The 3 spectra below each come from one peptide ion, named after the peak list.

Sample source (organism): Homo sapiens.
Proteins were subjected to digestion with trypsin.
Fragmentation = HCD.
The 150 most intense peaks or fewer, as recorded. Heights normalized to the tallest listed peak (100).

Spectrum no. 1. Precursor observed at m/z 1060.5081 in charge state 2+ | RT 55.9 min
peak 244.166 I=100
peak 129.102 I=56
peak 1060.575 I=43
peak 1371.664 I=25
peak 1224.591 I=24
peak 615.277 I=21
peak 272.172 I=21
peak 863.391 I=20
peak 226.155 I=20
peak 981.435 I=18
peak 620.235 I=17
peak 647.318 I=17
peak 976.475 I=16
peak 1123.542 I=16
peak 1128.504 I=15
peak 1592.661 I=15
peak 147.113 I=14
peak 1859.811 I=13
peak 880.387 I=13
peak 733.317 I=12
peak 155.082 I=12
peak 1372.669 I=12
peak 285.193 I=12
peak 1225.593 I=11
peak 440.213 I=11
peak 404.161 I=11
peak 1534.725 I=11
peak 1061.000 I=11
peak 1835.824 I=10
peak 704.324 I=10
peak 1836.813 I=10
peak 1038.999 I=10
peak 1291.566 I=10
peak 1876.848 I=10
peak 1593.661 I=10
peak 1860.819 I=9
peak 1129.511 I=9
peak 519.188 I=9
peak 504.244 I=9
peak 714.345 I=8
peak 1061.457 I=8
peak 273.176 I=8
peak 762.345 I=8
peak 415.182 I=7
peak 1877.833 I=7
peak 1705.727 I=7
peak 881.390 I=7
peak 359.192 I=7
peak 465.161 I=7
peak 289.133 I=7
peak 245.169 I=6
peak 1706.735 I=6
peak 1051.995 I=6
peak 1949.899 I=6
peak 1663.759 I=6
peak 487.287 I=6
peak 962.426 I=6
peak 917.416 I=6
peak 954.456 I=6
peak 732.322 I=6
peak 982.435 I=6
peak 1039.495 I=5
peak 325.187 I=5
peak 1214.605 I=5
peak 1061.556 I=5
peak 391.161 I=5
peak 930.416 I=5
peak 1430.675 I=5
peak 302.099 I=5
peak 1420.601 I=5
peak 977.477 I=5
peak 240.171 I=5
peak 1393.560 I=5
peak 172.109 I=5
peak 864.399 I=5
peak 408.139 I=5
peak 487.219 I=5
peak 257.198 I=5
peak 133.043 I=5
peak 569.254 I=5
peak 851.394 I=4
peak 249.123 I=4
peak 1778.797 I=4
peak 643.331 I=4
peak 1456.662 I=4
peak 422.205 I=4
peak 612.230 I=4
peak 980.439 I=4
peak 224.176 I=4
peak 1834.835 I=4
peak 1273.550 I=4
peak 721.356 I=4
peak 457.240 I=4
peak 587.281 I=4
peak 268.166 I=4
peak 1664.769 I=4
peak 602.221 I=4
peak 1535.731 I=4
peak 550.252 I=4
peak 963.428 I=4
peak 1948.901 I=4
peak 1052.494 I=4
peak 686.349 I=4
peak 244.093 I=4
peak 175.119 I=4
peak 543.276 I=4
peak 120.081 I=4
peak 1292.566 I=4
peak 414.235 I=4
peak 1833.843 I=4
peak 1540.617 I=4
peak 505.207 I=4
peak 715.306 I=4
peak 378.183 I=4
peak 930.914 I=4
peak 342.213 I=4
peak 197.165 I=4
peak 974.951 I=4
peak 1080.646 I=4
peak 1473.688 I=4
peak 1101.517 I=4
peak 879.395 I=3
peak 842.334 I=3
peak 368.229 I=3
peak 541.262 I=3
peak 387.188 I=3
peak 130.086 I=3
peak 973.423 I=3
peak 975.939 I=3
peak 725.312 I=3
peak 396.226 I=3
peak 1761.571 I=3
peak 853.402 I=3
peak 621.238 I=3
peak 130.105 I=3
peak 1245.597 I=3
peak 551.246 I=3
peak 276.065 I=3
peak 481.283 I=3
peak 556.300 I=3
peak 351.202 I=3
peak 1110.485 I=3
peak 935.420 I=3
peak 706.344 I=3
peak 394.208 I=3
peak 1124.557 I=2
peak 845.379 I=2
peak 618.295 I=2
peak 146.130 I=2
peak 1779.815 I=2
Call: (+43.01)-KIGDEYFTFITDC(+57.02)KDPK, probability 99%
PTMs: carbamylation on the N-terminus and carbamidomethylation on C13
Elemental formula: C95H142N22O31S
Protein: T-complex protein 1 subunit gamma (CCT3, P49368)
Precursor neutral mass: 2119.002 Da
Ion assignments:
- imm(F), 120.081
- y1-H2O, 129.102
- y1-NH3, 130.086
- y1-H2O iso1, 130.105
- imm(C(cam)), 133.043
- y1, 147.113
- b1, 172.109
- y2-H2O, 226.155
- y2, 244.166
- y2 iso1, 245.169
- FT internal, 249.123
- a2, 257.198
- b2-NH3, 268.166
- DC(+57.02) internal, 276.065
- b2, 285.193
- C(+57.02)K internal, 289.133
- GDE internal, 302.099
- b3-NH3, 325.187
- b3, 342.213
- y3, 359.192
- DC(+57.02)K internal, 404.161
- DEY internal, 408.139
- IGDE internal, 415.182
- b4-NH3, 440.213
- b4, 457.240
- GDEY internal, 465.161
- y4, 487.287
- TDC(+57.02)K internal, 505.207
- DC(+57.02)KD internal, 519.188
- b5-NH3, 569.254
- y5, 647.318
- b6-NH3, 732.322
- y6, 762.345
- y7-H2O, 845.379
- y7, 863.391
- y7 iso1, 864.399
- b7-NH3, 879.395
- b15-NH3 2+, 930.416
- b15-NH3 2+ iso1, 930.914
- y16 2+, 974.951
- y8, 976.475
- y8 iso1, 977.477
- b8-NH3, 980.439
- precursor-NH3 2+, 1051.995
- precursor-NH3 2+ iso1, 1052.494
- y9, 1123.542
- y10, 1224.591
- y10 iso1, 1225.593
- y11, 1371.664
- y11 iso1, 1372.669
- b12-NH3, 1456.662
- b12, 1473.688
- y12, 1534.725
- y12 iso1, 1535.731
- y13, 1663.759
- y13 iso1, 1664.769
- y14, 1778.797
- y14 iso1, 1779.815
- y15, 1835.824
- y15 iso1, 1836.813
- b15-NH3, 1859.811
- b15-NH3 iso1, 1860.819
- b15, 1876.848
- y16, 1948.901
- y16 iso1, 1949.899

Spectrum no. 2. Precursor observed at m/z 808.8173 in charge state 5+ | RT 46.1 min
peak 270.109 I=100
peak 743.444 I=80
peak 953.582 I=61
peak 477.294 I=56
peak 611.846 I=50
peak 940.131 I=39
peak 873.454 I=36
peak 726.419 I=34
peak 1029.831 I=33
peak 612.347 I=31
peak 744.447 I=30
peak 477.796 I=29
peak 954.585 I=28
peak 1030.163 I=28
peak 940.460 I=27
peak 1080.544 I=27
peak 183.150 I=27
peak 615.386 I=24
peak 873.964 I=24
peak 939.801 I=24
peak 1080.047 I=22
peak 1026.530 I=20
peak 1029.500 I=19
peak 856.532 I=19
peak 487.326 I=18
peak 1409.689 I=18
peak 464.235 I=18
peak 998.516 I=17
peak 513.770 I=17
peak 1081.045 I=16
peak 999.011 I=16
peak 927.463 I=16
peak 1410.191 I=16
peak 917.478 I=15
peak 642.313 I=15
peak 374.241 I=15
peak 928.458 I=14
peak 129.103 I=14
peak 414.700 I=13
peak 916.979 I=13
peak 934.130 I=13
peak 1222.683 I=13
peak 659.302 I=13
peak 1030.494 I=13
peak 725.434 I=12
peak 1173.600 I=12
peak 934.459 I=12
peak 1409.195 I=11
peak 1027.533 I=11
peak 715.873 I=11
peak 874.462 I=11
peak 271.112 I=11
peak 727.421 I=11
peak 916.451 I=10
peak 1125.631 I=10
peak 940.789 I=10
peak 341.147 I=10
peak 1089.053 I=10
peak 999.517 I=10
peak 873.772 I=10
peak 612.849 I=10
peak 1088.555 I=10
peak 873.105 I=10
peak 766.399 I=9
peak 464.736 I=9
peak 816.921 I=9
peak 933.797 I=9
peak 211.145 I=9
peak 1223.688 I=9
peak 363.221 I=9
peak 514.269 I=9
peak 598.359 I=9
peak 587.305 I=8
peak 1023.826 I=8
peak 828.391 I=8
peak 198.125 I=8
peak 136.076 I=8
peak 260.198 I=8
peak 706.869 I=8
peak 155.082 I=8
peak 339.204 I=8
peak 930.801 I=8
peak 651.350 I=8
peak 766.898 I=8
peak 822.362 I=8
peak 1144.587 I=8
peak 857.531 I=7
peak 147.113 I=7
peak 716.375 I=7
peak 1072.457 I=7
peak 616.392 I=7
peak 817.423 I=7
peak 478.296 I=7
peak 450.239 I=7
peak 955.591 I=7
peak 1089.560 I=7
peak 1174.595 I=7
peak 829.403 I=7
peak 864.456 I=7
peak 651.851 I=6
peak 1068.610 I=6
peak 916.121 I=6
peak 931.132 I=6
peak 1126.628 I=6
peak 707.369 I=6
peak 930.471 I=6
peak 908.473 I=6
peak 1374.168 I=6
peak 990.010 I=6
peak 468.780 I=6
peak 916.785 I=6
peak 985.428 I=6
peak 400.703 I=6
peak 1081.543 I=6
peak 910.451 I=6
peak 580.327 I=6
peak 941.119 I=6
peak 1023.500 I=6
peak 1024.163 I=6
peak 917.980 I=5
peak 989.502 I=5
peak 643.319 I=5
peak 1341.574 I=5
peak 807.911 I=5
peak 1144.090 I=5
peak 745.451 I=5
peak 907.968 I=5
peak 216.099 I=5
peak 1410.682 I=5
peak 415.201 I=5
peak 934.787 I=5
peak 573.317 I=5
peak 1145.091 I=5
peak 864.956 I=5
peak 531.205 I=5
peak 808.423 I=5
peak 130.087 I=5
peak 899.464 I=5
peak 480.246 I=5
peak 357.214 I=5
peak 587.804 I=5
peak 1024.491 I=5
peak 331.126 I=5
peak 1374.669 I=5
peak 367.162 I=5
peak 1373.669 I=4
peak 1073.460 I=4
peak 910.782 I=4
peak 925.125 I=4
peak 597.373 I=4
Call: GYRQHWVVFKETTLSYYKSQDEAPGDPIQQLNLK with an M+1 precursor, probability 90%
PTMs: none
Elemental formula: C184H276N48O55
Protein: Fermitin family homolog 3 (FERMT3, Q86UX7)
Precursor neutral mass: 4039.050 Da (M+1 peak)
Ion assignments:
- y1-H2O, 129.103
- y1-NH3, 130.087
- imm(Y), 136.076
- y1, 147.113
- PG internal, 155.082
- PI-CO internal, 183.150
- PI internal, 211.145
- SQ internal, 216.099
- y2, 260.198
- PGD internal, 270.109
- PGD internal iso1, 271.112
- SQD internal, 331.126
- PIQ internal, 339.204
- APGD internal, 341.147
- y3-NH3, 357.214
- PGDP internal, 367.162
- y3, 374.241
- b6 2+, 414.700
- b6 2+ iso1, 415.201
- b7 2+, 464.235
- b7 2+ iso1, 464.736
- y8-NH3 2+, 468.780
- y8 2+, 477.294
- y8 2+ iso1, 477.796
- y8 2+ iso2, 478.296
- PGDPI internal, 480.246
- y4, 487.326
- b8 2+, 513.770
- b8 2+ iso1, 514.269
- b9 2+, 587.305
- b9 2+ iso1, 587.804
- y5-NH3, 598.359
- y11 2+, 611.846
- y11 2+ iso1, 612.347
- y11 2+ iso2, 612.849
- y5, 615.386
- y5 iso1, 616.392
- b5, 642.313
- b5 iso1, 643.319
- b10 2+, 651.350
- b10 2+ iso1, 651.851
- b11-H2O 2+, 706.869
- b11-H2O 2+ iso1, 707.369
- b11 2+, 715.873
- b11 2+ iso1, 716.375
- y6-NH3, 726.419
- y6-NH3 iso1, 727.421
- y6, 743.444
- y6 iso1, 744.447
- y6 iso2, 745.451
- b12 2+, 766.399
- b12 2+ iso1, 766.898
- b13 2+, 816.921
- b13 2+ iso1, 817.423
- b6, 828.391
- y7, 856.532
- y7 iso1, 857.531
- b14-H2O 2+, 864.456
- b14-H2O 2+ iso1, 864.956
- b21 3+, 873.105
- a7, 899.464
- b15-H2O 2+, 907.968
- b15-H2O 2+ iso1, 908.473
- b22 3+, 916.121
- b22 3+ iso1, 916.451
- b22 3+ iso2, 916.785
- b15 2+, 916.979
- b15 2+ iso1, 917.478
- b15 2+ iso2, 917.980
- b7, 927.463
- b23 3+, 939.801
- b23 3+ iso1, 940.131
- b23 3+ iso2, 940.460
- b23 3+ iso3, 940.789
- y8, 953.582
- y8 iso1, 954.585
- y8 iso2, 955.591
- b16-H2O 2+, 989.502
- b16-H2O 2+ iso1, 990.010
- b16 2+, 998.516
- b16 2+ iso1, 999.011
- b16 2+ iso2, 999.517
- b8, 1026.530
- b8 iso1, 1027.533
- b26 3+, 1029.500
- b26 3+ iso1, 1029.831
- b26 3+ iso2, 1030.163
- b26 3+ iso3, 1030.494
- y9, 1068.610
- b17 2+, 1080.047
- b17 2+ iso1, 1080.544
- b17 2+ iso2, 1081.045
- b17 2+ iso3, 1081.543
- y10, 1125.631
- y10 iso1, 1126.628
- b18 2+, 1144.090
- b18 2+ iso1, 1144.587
- b18 2+ iso2, 1145.091
- b9, 1173.600
- b9 iso1, 1174.595
- y11, 1222.683
- y11 iso1, 1223.688
- b22 2+, 1373.669
- b22 2+ iso1, 1374.168
- b22 2+ iso2, 1374.669
- b23 2+, 1409.195
- b23 2+ iso1, 1409.689
- b23 2+ iso2, 1410.191
- b23 2+ iso3, 1410.682

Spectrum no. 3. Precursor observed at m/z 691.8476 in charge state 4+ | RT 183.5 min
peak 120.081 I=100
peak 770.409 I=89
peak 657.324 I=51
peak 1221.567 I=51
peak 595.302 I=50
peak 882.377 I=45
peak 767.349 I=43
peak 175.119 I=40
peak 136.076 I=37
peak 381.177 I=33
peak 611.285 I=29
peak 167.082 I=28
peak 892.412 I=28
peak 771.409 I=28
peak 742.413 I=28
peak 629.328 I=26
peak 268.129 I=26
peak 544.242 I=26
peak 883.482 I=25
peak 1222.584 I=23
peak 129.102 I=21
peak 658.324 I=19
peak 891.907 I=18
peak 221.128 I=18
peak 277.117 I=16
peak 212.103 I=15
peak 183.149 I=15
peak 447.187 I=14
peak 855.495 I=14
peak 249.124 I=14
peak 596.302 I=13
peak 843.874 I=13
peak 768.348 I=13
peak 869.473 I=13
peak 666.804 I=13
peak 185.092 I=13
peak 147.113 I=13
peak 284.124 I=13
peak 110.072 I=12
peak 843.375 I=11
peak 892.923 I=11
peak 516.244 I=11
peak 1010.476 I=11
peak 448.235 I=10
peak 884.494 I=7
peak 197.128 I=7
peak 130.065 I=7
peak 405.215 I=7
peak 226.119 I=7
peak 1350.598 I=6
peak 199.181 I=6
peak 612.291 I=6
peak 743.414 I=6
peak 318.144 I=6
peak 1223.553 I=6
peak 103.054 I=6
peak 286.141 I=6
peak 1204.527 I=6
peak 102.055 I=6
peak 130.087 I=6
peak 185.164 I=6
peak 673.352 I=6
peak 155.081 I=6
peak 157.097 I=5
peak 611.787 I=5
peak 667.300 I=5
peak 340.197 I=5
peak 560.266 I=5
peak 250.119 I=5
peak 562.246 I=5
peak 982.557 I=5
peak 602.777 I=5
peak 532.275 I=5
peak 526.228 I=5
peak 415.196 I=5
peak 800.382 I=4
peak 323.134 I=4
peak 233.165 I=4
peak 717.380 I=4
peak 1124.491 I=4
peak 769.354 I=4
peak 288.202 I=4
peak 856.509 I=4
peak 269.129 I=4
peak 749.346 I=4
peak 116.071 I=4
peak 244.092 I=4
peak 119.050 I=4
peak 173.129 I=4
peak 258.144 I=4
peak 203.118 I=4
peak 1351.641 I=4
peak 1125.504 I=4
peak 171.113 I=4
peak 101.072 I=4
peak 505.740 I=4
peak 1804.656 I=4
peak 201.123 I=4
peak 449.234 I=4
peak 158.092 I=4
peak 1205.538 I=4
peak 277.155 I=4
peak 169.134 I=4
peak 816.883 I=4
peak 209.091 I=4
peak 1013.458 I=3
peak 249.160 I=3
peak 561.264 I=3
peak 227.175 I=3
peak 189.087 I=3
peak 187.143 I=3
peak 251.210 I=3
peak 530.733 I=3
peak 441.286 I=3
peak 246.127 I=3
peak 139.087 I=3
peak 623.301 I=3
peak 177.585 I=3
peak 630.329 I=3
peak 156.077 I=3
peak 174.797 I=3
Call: LPPGEYILVPSTFEPNKDGDFC(+57.02)IR, probability 99%
PTMs: carbamidomethylation on C22
Elemental formula: C126H190N30O38S
Protein: Calpain-2 catalytic subunit (CAPN2, P17655)
Precursor neutral mass: 2763.361 Da
Ion assignments:
- imm(E), 102.055
- imm(F), 120.081
- imm(Y), 136.076
- PG internal, 155.081
- PS-CO internal, 157.097
- y1-NH3, 158.092
- PS-H2O internal, 167.082
- VP-CO internal, 169.134
- y1, 175.119
- a2, 183.149
- PS internal, 185.092
- ST internal, 189.087
- VP internal, 197.128
- IL-CO internal, 199.181
- PN internal, 212.103
- TF-CO internal, 221.128
- IL internal, 227.175
- TF internal, 249.124
- YI-CO internal, 249.160
- PST-H2O internal, 268.129
- FE internal, 277.117
- YI internal, 277.155
- PGE internal, 284.124
- PST internal, 286.141
- y2, 288.202
- PNK internal, 340.197
- PPGE internal, 381.177
- NKDG internal, 415.196
- PGEY internal, 447.187
- y3, 448.235
- y3 iso1, 449.234
- y8 2+, 505.740
- PPGEY internal, 544.242
- y4, 595.302
- y4 iso1, 596.302
- y10-NH3 2+, 602.777
- y10 2+, 611.285
- y10 2+ iso1, 611.787
- y10 2+ iso2, 612.291
- a6, 629.328
- a6 iso1, 630.329
- b6, 657.324
- b6 iso1, 658.324
- y11-H2O 2+, 666.804
- y11-H2O 2+ iso1, 667.300
- PGEYIL internal, 673.352
- a7, 742.413
- a7 iso1, 743.414
- y12 2+, 749.346
- y6, 767.349
- y6 iso1, 768.348
- y6 iso2, 769.354
- b7, 770.409
- b7 iso1, 771.409
- y14 2+, 843.375
- y14 2+ iso1, 843.874
- a8, 855.495
- y7, 882.377
- b8, 883.482
- y15 2+, 891.907
- y15 2+ iso1, 892.412
- b9, 982.557
- y8, 1010.476
- y10-NH3, 1204.527
- y10-NH3 iso1, 1205.538
- y10, 1221.567
- y11, 1350.598